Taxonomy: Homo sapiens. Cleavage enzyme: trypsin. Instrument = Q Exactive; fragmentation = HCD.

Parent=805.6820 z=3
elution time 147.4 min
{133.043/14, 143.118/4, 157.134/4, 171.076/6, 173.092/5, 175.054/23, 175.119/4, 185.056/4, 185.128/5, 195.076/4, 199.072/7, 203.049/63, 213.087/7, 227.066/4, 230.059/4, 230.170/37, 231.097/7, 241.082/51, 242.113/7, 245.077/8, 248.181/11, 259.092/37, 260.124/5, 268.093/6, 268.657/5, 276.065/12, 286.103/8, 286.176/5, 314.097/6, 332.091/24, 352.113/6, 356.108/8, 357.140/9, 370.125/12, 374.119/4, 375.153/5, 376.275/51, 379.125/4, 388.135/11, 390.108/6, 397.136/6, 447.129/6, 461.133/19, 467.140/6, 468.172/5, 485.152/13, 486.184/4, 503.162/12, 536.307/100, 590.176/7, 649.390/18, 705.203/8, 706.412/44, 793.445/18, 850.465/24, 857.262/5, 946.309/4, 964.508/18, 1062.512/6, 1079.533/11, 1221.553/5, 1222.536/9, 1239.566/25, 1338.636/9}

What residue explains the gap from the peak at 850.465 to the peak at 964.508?
It works out to 114.043, which fits asparagine (N) (residue mass 114.043).

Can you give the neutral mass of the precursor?
(m/z − 1.00728) × 3 = 2414.024 Da.

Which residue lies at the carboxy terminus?
The residue is lysine (K).

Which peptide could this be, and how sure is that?
[Acetyl]-C[Carbamidomethyl]EEEDSTALVC[Carbamidomethyl]DNGSGLC[Carbamidomethyl]K[TMT6plex]
Conf.: 0.99

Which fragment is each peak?
Imm-C(cam)	133.043
int. AL-28	157.134
int. TA	173.092
a1	175.054
int. AL	185.128
b1	203.049
int. ED-18	227.066
intact tag	230.170
int. EE-28	231.097
int. EE-18	241.082
int. STA-18	242.113
int. ED	245.077
int. EE	259.092
int. STA	260.124
y2(2+)	268.657
int. C[Carbamidomethyl]D	276.065
int. TAL	286.176
b2	332.091
int. EED-18	356.108
int. EEE-18	370.125
int. EED	374.119
int. DSTA	375.153
y1	376.275
int. EEE	388.135
int. C[Carbamidomethyl]DN	390.108
int. C[Carbamidomethyl]DNG	447.129
b3	461.133
int. EEED	503.162
y2	536.307
b4	590.176
y3	649.390
b5	705.203
y4	706.412
y5	793.445
y6	850.465
b8-18	946.309
y7	964.508
y8-17	1062.512
y8	1079.533
y9-18	1221.553
y9-17	1222.536
y9	1239.566
y10	1338.636

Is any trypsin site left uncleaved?
Count: 0.

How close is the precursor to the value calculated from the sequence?
Expected m/z 805.6819; deviation +0.1 ppm.

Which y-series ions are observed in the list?
y1, y2, y3, y4, y5, y6, y7, y8, y9 and y10.